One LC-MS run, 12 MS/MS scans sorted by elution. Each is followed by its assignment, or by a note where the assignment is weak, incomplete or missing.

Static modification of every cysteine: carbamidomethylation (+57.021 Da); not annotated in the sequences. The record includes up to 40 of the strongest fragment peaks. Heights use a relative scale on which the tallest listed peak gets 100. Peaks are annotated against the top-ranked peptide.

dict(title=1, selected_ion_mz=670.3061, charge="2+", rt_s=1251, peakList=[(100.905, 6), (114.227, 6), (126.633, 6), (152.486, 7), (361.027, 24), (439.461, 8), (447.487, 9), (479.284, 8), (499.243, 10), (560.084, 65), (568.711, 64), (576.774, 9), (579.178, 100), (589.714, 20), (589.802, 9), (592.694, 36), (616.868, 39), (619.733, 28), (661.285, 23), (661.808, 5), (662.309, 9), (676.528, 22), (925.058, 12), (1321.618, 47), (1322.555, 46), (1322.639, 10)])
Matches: not identified

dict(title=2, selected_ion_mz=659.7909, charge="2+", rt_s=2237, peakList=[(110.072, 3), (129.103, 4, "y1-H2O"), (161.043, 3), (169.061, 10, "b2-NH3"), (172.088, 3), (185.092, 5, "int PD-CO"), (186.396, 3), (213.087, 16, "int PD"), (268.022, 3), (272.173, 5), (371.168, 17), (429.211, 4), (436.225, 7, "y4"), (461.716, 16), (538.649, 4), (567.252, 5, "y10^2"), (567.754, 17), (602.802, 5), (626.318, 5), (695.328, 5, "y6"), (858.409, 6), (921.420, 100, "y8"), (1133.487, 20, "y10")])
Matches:
#1 GQPDPECVAM[Oxidation]AK	probable
Calculated monoisotopic mass: 1317.5693 Da
Error: -1.6 ppm
Protein: Uncharacterized protein (NEST:bs08h12, Q8IPV8)
Organism: Drosophila melanogaster

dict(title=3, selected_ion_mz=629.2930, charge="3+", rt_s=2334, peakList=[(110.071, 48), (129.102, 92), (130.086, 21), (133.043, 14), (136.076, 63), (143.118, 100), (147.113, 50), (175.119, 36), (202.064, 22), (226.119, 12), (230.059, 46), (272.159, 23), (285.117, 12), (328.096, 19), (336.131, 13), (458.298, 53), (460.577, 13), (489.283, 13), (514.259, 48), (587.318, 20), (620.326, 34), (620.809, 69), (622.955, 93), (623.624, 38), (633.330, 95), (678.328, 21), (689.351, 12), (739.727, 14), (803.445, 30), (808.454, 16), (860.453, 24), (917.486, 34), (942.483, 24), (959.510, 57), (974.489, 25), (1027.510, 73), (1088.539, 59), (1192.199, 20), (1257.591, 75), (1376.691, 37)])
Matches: no peptide assigned

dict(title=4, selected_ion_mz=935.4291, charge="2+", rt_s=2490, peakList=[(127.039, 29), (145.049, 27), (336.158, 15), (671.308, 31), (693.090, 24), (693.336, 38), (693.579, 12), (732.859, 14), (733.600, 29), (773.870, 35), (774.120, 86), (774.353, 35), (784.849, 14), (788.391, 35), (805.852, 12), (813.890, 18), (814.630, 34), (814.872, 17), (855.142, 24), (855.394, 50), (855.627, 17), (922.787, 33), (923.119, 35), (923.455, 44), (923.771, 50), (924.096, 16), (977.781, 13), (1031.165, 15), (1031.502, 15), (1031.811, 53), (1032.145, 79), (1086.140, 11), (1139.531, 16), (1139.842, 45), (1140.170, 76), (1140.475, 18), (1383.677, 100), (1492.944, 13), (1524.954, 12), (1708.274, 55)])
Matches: unassigned

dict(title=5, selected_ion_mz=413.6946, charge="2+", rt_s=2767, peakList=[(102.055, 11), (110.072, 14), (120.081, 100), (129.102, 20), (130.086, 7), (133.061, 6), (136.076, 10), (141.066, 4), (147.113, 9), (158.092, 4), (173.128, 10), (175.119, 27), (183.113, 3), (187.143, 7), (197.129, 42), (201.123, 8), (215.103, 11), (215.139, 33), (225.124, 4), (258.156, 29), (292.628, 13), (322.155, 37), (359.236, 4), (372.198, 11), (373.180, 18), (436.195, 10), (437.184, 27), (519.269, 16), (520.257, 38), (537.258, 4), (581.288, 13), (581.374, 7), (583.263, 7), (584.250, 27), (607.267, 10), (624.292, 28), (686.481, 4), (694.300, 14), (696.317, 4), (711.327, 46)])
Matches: no confident match

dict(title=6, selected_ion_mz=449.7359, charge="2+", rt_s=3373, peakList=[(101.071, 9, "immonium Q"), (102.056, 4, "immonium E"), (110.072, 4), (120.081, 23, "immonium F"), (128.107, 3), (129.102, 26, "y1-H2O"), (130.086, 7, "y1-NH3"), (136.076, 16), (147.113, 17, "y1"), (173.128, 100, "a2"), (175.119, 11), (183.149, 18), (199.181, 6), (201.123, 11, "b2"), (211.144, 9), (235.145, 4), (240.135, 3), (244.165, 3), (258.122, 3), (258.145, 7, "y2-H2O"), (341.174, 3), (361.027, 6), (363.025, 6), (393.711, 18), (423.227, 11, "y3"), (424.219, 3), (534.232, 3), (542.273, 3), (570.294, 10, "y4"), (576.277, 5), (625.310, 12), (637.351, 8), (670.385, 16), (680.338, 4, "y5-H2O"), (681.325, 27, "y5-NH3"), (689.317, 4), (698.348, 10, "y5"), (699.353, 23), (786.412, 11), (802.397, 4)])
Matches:
#1 SIQFFEK	probable
Calculated monoisotopic mass: 897.4596 Da
Error: -2.6 ppm
Protein: NADH dehydrogenase (Ubiquinone) 51 kDa subunit-like 2, isoform A (ND-51L2, A1Z9Z7)
Organism: Drosophila melanogaster

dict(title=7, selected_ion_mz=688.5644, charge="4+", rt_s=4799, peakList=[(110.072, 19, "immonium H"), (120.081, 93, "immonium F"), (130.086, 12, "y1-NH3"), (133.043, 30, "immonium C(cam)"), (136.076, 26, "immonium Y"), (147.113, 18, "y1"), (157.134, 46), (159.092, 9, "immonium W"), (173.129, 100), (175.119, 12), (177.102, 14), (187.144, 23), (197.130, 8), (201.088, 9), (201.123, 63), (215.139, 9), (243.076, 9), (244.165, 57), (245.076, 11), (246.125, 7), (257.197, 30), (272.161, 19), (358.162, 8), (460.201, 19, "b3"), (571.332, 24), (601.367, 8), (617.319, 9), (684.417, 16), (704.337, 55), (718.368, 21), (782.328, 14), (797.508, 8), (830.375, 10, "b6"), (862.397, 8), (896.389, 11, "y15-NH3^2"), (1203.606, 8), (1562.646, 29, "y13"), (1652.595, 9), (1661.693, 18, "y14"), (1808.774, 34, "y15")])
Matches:
#1 LWCLPCIFVCENNHYGM[Oxidation]GTHVK	favoured

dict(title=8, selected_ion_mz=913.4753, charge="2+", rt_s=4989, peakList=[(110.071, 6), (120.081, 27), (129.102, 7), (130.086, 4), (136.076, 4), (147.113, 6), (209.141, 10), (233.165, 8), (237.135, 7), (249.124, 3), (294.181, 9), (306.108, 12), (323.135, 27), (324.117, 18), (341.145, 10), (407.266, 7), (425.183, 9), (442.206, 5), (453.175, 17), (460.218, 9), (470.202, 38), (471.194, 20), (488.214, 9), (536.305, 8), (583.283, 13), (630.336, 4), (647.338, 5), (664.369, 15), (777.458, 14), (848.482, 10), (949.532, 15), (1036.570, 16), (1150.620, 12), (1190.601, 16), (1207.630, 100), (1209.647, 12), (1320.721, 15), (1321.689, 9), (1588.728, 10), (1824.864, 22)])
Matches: unassigned

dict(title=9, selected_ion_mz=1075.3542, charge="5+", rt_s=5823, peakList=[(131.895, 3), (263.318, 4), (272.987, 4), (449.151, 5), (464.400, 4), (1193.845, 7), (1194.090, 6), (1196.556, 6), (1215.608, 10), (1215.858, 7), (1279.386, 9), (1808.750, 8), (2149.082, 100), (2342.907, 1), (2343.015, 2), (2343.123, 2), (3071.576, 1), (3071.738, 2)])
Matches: no reliable match

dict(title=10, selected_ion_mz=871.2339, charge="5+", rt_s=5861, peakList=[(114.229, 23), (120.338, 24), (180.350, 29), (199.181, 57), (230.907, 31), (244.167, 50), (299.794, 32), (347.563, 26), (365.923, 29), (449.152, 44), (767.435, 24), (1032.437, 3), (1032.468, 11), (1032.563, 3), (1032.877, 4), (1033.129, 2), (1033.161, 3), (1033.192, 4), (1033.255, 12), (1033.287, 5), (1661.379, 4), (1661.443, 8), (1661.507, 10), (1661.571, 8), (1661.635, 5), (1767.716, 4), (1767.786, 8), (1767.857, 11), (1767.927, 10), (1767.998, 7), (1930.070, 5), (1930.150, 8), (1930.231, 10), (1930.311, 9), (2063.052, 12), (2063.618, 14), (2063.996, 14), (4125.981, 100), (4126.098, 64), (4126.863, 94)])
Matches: not identified

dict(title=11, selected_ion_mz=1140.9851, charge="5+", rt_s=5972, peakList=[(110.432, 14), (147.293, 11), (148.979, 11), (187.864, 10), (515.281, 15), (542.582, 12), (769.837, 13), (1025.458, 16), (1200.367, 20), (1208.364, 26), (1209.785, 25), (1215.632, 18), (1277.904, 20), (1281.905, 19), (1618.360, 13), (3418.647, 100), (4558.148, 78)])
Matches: no peptide assigned

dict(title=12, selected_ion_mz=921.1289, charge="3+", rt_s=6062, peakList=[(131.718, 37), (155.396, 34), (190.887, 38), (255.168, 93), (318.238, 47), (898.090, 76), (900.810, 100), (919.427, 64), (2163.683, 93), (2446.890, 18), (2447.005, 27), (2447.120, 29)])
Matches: none found

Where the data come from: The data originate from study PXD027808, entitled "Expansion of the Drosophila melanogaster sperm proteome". Organism: Drosophila melanogaster. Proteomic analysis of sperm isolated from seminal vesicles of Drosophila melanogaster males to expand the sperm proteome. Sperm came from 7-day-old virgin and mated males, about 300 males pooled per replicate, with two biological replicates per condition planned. Conditions of this sample: strain: w1118; material: sperm from seminal vesicles; time: 7 days old; medium: cornmeal medium. Digestion was done with trypsin. Measured on Q Exactive.